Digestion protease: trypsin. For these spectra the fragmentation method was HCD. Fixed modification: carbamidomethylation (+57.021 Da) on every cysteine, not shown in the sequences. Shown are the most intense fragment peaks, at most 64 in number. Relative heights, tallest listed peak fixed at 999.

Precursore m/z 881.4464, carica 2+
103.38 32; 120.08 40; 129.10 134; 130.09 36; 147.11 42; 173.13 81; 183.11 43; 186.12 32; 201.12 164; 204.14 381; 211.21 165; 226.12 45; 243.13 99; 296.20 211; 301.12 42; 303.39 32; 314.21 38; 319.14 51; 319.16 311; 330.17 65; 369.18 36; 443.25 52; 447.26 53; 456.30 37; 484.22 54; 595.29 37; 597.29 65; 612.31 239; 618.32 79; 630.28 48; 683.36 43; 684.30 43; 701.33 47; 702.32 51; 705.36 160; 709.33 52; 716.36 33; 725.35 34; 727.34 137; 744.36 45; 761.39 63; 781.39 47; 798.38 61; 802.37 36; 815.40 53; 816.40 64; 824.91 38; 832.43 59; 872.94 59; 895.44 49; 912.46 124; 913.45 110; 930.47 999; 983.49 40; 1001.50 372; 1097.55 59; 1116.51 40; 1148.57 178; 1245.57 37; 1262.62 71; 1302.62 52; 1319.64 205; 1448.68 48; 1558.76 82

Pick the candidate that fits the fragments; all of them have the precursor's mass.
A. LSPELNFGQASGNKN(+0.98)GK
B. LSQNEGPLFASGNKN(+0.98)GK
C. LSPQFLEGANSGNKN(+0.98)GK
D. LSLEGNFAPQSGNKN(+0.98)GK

D: LSLEGNFAPQSGNKN(+0.98)GK.

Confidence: 0.99
Annotation: 120.08 (imm(F)); 129.10 (y1-18); 130.09 (y1-17); 147.11 (y1); 173.13 (a2); 183.11 (b2-18); 186.12 (y2-18); 201.12 (b2); 204.14 (y2); 226.12 (internal PQ); 243.13 (internal LE); 296.20 (b3-18); 301.12 (internal EGN); 314.21 (b3); 319.14 (internal GNF); 319.16 (y3); 330.17 (internal SLE); 443.25 (b4); 447.26 (y4); 484.22 (internal PQSGN); 597.29 (b6-17); 612.31 (internal PQSGNK); 618.32 (y6); 705.36 (y7); 744.36 (b7-17); 761.39 (b7); 781.39 (y15(2+)); 815.40 (b8-17); 824.91 (y16(2+)); 832.43 (b8); 872.94 (p-17(2+)); 912.46 (b9-17); 913.45 (y9-17); 930.47 (y9); 983.49 (y10-18); 1001.50 (y10); 1148.57 (y11); 1262.62 (y12); 1302.62 (y13-17); 1319.64 (y13); 1448.68 (y14); 1558.76 (b15)